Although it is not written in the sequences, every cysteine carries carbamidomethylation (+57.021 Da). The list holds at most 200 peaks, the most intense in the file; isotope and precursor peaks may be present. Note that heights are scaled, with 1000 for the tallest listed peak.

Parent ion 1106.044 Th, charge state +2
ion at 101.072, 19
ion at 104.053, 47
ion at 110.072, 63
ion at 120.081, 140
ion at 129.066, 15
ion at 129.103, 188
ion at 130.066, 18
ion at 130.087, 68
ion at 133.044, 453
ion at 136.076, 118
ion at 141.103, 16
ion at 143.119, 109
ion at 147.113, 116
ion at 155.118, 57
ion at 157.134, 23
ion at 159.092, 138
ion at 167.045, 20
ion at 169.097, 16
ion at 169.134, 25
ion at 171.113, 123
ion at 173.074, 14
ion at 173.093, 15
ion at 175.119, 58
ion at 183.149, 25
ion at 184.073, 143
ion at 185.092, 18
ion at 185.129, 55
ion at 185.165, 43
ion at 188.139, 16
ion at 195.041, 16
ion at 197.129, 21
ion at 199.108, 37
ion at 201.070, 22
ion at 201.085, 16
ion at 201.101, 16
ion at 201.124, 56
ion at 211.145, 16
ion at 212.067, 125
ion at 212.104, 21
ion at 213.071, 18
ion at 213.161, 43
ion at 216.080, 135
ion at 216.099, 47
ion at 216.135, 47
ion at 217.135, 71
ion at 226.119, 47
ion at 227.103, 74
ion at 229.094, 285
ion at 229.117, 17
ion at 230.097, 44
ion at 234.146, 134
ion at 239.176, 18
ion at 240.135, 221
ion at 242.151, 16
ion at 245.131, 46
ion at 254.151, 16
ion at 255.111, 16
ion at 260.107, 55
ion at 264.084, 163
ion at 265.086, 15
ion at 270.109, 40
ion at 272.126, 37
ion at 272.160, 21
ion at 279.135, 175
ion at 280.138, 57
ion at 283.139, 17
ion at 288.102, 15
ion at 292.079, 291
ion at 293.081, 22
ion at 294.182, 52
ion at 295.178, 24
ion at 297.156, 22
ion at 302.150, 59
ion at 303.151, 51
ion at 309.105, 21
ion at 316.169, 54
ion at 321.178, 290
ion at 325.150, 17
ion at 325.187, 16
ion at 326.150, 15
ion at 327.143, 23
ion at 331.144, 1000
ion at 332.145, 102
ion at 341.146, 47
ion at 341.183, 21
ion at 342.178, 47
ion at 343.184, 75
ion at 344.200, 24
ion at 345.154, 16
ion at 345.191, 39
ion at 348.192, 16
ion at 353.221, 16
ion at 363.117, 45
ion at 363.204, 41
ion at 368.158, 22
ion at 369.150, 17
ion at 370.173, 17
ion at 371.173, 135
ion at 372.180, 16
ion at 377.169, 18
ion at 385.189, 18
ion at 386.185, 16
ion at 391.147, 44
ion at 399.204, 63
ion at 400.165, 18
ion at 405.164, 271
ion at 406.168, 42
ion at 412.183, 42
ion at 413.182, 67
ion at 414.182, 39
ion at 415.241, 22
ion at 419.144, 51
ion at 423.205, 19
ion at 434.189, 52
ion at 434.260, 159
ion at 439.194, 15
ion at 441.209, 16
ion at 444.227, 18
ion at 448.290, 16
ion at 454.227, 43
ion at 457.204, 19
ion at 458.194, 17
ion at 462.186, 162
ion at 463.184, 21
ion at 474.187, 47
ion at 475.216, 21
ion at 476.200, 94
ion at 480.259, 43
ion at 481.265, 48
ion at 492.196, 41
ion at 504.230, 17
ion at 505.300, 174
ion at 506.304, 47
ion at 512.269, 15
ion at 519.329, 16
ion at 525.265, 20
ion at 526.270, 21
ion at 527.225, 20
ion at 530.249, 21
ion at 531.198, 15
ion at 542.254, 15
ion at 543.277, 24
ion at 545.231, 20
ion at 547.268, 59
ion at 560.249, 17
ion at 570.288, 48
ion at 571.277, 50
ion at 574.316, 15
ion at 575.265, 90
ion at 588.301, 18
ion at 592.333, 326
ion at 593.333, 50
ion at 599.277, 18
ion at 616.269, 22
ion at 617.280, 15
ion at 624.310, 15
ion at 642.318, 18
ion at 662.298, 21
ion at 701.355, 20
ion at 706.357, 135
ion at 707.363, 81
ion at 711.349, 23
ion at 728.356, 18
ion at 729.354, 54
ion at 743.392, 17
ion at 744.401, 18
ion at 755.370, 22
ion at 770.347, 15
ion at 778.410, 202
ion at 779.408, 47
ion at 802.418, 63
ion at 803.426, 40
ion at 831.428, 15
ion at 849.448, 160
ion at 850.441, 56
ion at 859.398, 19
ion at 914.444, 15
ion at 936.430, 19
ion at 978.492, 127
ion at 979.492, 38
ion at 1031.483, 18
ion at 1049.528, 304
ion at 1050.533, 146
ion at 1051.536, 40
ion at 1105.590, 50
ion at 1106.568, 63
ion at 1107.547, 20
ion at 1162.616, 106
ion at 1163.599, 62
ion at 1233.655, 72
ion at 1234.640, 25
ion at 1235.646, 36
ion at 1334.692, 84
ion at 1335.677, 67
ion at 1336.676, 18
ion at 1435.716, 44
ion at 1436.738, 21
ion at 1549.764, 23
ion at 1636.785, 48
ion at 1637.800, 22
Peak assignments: 147.113 -> y1 +K, 234.146 -> y2 +S, 321.178 -> y3 +S, 434.260 -> y4 +L, 505.300 -> y5 +A, 592.333 -> y6 +S, 778.410 -> y7 +W, 849.448 -> y8 +A, 978.492 -> y9 +E, 1049.528 -> y10 +A, 525.265 -> y10^2, 1162.616 -> y11 +I, 1233.655 -> y12 +A, 1334.692 -> y13 +T, 1549.764 -> y15 +NT, 171.113 -> b2 +AV, 331.144 -> b3 +C, 462.186 -> b4 +M, 575.265 -> b5 +L, 662.298 -> b6 +S, 129.103 -> y1-H2O, 130.087 -> y1-NH3, 216.135 -> y2-H2O, 574.316 -> y6-H2O, 831.428 -> y8-H2O, 859.398 -> b8-H2O, 1031.483 -> b10-H2O, 143.119 -> a2, 434.189 -> a4, 157.134 -> int. AI-CO, 173.093 -> int. TA, 185.129 -> int. AI, 201.124 -> int. LS, 216.099 -> int. NT, 217.135 -> int. ML-CO, 245.131 -> int. ML, 254.151 -> int. SAL-H2O, 260.107 -> int. VC, 264.084 -> int. CM-CO, 272.126 -> int. AEA, 272.160 -> int. SAL, 292.079 -> int. CM, 327.143 -> int. AWS-H2O, 345.154 -> int. AWS, 391.147 -> int. VCM, 405.164 -> int. CML, 492.196 -> int. CMLS, 504.230 -> int. VCML, 104.053 -> immonium M, 133.044 -> immonium C(cam), 159.092 -> immonium W, 265.086 -> int. CM-CO M+1, 293.081 -> int. CM M+1, 332.145 -> b3 M+1, 406.168 -> int. CML M+1, 506.304 -> y5 M+1, 593.333 -> y6 M+1, 779.408 -> y7 M+1, 979.492 -> y9 M+1, 1050.533 -> y10 M+1, 1051.536 -> y10 M+2
Top hit: AVCMLSNTTAIAEAWSALSSK (almost certain)
Modifications: only the fixed ones
Theoretical neutral mass: 2210.0711 Da
Intensity explained: 55%
From protein: Tubulin alpha-B chain (tba-2, P38669)
Species: Neurospora crassa

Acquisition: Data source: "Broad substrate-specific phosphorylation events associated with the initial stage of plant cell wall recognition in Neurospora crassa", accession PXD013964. Species: Neurospora crassa. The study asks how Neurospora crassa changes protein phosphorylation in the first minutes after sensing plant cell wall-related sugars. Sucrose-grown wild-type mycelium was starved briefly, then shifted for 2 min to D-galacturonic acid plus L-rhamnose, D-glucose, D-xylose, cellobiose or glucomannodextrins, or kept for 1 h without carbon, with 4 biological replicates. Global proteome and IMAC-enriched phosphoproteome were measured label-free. Sample conditions: strain: FGSC 2489; genotype: wild type; medium: Vogel's salts, pre-grown on 2% sucrose; treatment: cellobiose; dose: 0.5%; time: 2 minute. The enzyme used for digestion was trypsin. MS used: Q Exactive.